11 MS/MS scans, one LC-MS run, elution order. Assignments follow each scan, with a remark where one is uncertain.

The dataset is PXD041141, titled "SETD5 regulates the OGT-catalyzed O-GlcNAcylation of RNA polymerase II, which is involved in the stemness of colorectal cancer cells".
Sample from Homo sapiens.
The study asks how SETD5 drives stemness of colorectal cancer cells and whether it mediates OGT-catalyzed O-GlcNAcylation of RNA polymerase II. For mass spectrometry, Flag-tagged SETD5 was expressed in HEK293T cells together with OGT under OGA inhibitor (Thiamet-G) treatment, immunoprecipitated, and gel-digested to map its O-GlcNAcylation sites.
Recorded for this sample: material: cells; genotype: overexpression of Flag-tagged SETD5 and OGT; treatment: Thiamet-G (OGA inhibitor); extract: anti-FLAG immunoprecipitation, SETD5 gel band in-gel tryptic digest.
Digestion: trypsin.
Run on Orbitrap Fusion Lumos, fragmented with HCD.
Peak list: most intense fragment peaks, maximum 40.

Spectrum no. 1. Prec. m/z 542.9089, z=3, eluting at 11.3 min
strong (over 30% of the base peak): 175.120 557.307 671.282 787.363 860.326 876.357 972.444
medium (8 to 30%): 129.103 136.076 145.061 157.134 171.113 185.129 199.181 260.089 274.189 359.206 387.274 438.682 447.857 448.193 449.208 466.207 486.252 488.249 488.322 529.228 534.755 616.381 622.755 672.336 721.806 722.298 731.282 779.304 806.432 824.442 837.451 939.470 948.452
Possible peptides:
#1 LATPGSSHPGEEEC[Carbamidomethyl]R (0.90)
Formula: C65H103N21O26S | Intensity explained: 35% | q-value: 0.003 | Stretches of unproven order: L1-A2, G5-H8, G10-C14
Matched peaks: 157.134 (a2), 175.120 (y1), 185.129 (b2), 438.682 (y7++), 447.857 (y12+++), 448.193 (y12+++ isotope), 466.207 (internal-PGSSH), 622.755 (y11++), 671.282 (y12++), 721.806 (y13++), 779.304 (y6), 876.357 (y7)

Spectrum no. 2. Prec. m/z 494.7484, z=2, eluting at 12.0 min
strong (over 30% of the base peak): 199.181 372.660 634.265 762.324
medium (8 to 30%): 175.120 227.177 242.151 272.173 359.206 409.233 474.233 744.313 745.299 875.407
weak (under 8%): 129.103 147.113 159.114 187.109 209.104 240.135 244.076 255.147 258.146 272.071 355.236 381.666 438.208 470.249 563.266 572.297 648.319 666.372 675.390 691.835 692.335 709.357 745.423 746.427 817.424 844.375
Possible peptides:
#1 LLQC[Carbamidomethyl]DSPR (0.99)
Formula: C40H69N13O14S | Intensity explained: 78% | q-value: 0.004 | Stretches of unproven order: none
Matched peaks: 175.120 (y1), 199.181 (a2), 227.177 (b2), 242.151 (internal-LQ), 255.147 (y2-NH3), 272.173 (y2), 355.236 (b3), 359.206 (y3), 372.660 (y6-H2O++), 381.666 (y6++), 438.208 (y7++), 474.233 (y4), 634.265 (y5), 744.313 (y6-H2O), 745.299 (y6-NH3), 762.324 (y6), 875.407 (y7)

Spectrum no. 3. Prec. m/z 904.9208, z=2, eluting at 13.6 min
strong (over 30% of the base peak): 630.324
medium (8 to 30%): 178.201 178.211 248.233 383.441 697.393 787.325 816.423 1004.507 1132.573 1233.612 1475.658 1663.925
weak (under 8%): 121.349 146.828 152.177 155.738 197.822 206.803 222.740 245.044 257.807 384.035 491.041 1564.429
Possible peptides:
#1 LEEGM[Oxidation]TQTSSVPQETR (0.90)
Formula: C72H121N21O31S | Intensity explained: 52% | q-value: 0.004 | Stretches of unproven order: L1-M5, T8-S9, S10-V11, P12-R16
Matched peaks: 630.324 (y5), 787.325 (b7-H2O), 816.423 (y7), 1004.507 (y9), 1132.573 (y10), 1233.612 (y11)

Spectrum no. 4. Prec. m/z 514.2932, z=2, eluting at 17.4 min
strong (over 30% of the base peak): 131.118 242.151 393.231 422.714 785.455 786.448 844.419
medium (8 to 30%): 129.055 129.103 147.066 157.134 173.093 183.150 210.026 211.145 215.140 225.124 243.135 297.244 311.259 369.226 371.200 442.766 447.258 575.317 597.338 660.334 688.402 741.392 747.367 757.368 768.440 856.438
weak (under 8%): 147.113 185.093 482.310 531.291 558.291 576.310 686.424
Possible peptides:
#1 LQ[Deamidated]PLQGSGVK (0.80)
Matched peaks: 129.103 (y1-H2O), 147.113 (y1), 215.140 (a2), 225.124 (b2-H2O), 243.135 (b2), 393.231 (y8++), 447.258 (y5), 558.291 (y6-NH3), 575.317 (y6), 688.402 (y7), 785.455 (y8)

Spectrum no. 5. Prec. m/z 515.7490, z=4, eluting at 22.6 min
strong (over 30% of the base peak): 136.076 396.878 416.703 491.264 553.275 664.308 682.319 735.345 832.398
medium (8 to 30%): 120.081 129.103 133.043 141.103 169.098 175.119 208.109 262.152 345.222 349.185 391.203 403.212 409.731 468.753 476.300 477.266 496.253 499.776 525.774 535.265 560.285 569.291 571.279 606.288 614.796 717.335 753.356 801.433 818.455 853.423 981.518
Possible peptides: unassigned

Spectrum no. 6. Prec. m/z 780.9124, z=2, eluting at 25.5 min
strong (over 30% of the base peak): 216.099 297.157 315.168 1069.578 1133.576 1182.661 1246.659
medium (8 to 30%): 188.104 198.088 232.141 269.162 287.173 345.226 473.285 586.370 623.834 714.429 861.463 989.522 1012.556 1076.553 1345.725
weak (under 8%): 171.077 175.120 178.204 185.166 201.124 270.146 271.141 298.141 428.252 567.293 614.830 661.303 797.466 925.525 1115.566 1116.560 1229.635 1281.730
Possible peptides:
#1 NTVIGSQM[Oxidation]QLQLGR (0.99)
Formula: C64H113N21O22S | Intensity explained: 95% | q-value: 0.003 | Stretches of unproven order: N1-T2
Matched peaks: 175.120 (y1), 188.104 (a2), 198.088 (b2-H2O), 201.124 (internal-TV), 216.099 (b2), 232.141 (y2), 287.173 (a3), 297.157 (b3-H2O), 298.141 (b3-NH3), 315.168 (b3), 345.226 (y3), 428.252 (b4), 473.285 (y4), 567.293 (y10++), 586.370 (y5), 614.830 (y11-H2O++), 623.834 (y11++), 714.429 (y6), 797.466 (y7-CH4SO), 861.463 (y7), 925.525 (y8-CH4SO), 989.522 (y8), 1012.556 (y9-CH4SO), 1069.578 (y10-CH4SO), 1076.553 (y9), 1115.566 (y10-H2O), 1116.560 (y10-NH3), 1133.576 (y10), 1182.661 (y11-CH4SO), 1229.635 (y11-NH3), 1246.659 (y11), 1281.730 (y12-CH4SO), 1345.725 (y12)

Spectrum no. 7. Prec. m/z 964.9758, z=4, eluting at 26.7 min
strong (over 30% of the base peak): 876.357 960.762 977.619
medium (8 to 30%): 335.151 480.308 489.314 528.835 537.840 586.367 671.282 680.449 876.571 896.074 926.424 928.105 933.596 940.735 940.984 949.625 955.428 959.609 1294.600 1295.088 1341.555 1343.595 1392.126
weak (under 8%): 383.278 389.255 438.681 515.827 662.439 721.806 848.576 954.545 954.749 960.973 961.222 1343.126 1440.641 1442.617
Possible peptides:
#1 LLRPLSPVTPPPPNSGSKS[Phospho]PQLATPGSSHPGEEEC[Carbamidomethyl]R (0.50)
#2 LLRPLSPVTPPPPNSGS[Phospho]KSPQLATPGSSHPGEEEC[Carbamidomethyl]R (0.15)
#3 LLRPLSPVTPPPPNS[Phospho]GSKSPQLATPGSSHPGEEEC[Carbamidomethyl]R (0.15)
The peaks do not settle the modification site.
Matched peaks for the leading candidate: 335.151 (y2), 383.278 (b3), 389.255 (b7++), 438.681 (y7++), 480.308 (b9-H2O++), 489.314 (b9++), 528.835 (b10-H2O++), 537.840 (b10++), 586.367 (b11++), 662.439 (b6-H2O), 671.282 (y12++), 680.449 (b6), 721.806 (y13++), 848.576 (a8), 876.357 (y7), 876.571 (b8), 926.424 (y17++), 949.625 (a9), 954.545 (b19-H3PO4++), 959.609 (b9-H2O), 960.762 (y27+++), 977.619 (b9), 1294.600 (y25-H3PO4++), 1341.555 (y12), 1343.126 (y26-H3PO4++), 1343.595 (y25++), 1392.126 (y26++), 1440.641 (y27++), 1442.617 (y13)

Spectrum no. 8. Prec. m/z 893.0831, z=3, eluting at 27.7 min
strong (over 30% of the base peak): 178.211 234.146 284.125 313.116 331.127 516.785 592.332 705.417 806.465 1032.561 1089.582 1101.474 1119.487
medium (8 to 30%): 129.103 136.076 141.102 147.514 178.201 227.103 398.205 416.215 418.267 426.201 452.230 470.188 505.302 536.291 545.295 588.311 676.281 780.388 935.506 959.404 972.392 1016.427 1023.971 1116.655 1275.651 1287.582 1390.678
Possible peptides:
#1 ESNITEKDSDPADGEGPETLSSALSK (0.99)
Formula: C109H177N29O49 | Intensity explained: 76% | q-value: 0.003 | Stretches of unproven order: E1-N3, I4-D10, P11-A12, G14-E15, A23-L24, S25-K26
Matched peaks: 129.103 (y1-H2O), 227.103 (internal-PE), 234.146 (y2), 284.125 (internal-DPA), 313.116 (b3-H2O), 331.127 (b3), 416.215 (internal-SNIT), 418.267 (y4), 426.201 (b4-H2O), 470.188 (internal-PADGE), 505.302 (y5), 516.785 (y10++), 536.291 (y11-H2O++), 545.295 (y11++), 592.332 (y6), 705.417 (y7), 806.465 (y8), 935.506 (y9), 1032.561 (y10), 1089.582 (y11), 1101.474 (b10-H2O), 1119.487 (b10), 1275.651 (y13), 1287.582 (b12), 1390.678 (y14)

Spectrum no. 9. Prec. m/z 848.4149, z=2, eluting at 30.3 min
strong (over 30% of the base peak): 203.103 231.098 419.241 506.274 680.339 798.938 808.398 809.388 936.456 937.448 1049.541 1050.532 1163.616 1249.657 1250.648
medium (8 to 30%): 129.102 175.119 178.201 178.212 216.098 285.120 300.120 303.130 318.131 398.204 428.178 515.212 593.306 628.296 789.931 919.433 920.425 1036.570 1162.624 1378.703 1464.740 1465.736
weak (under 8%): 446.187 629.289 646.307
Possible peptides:
#1 TESQSLLQQ[Deamidated]SSSPFR (0.55)
#2 TESQSLLQ[Deamidated]QSSSPFR (0.45)
The peaks do not settle the modification site.
Matched peaks for the leading candidate: 175.119 (y1), 203.103 (a2), 216.098 (internal-SQ), 231.098 (b2), 285.120 (internal-SQS-H2O), 300.120 (b3-H2O), 303.130 (internal-SQS), 318.131 (b3), 419.241 (y3), 428.178 (b4-H2O), 446.187 (b4), 506.274 (y4), 515.212 (b5-H2O), 593.306 (y5), 628.296 (b6-H2O), 646.307 (b6), 680.339 (y6), 809.388 (y7), 919.433 (y8-H2O), 937.448 (y8), 1050.532 (y9), 1163.616 (y10), 1250.648 (y11), 1378.703 (y12), 1465.736 (y13)

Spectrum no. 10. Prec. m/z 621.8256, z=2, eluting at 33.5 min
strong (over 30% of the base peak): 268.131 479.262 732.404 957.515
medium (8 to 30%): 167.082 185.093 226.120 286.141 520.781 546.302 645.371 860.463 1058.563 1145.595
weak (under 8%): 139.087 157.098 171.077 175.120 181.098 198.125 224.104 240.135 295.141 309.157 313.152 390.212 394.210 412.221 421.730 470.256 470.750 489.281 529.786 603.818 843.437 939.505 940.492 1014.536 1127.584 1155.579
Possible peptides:
#1 PSTPQSVGVNTR (0.99)
Formula: C51H87N17O19 | Intensity explained: 95% | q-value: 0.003 | Stretches of unproven order: N10-T11
Matched peaks: 157.098 (a2), 167.082 (b2-H2O), 175.120 (y1), 185.093 (b2), 198.125 (internal-PQ-CO), 226.120 (internal-PQ), 268.131 (b3-H2O), 286.141 (b3), 295.141 (internal-PQS-H2O), 313.152 (internal-PQS), 390.212 (y3), 412.221 (internal-PQSV), 421.730 (y8-H2O++), 470.256 (y9-H2O++), 470.750 (y9-NH3++), 479.262 (y9++), 489.281 (y4), 520.781 (y10-H2O++), 529.786 (y10++), 546.302 (y5), 645.371 (y6), 732.404 (y7), 843.437 (y8-NH3), 860.463 (y8), 939.505 (y9-H2O), 940.492 (y9-NH3), 957.515 (y9), 1058.563 (y10), 1127.584 (y11-H2O), 1145.595 (y11)

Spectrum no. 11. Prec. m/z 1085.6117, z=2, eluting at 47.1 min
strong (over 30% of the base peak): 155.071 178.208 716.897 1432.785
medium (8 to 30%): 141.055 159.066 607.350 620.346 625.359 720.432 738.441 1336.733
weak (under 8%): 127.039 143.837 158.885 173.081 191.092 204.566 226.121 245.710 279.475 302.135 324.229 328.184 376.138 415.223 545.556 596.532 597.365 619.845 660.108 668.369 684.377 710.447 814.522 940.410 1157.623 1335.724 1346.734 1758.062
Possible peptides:
#1 ATELPLLPPPPSLPTIGAETR (0.90)
Formula: C99H164N24O30 | Intensity explained: 56% | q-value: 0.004 | Stretches of unproven order: A1-E3, P5-L6, P10-R21
Matched peaks: 302.135 (b3), 324.229 (internal-LPL), 415.223 (b4), 597.365 (a6), 607.350 (b6-H2O), 619.845 (y12++), 620.346 (y12++ isotope), 625.359 (b6), 668.369 (y13++), 710.447 (a7), 716.897 (y14++), 720.432 (b7-H2O), 738.441 (b7), 1335.724 (y13), 1336.733 (y13 isotope), 1432.785 (y14)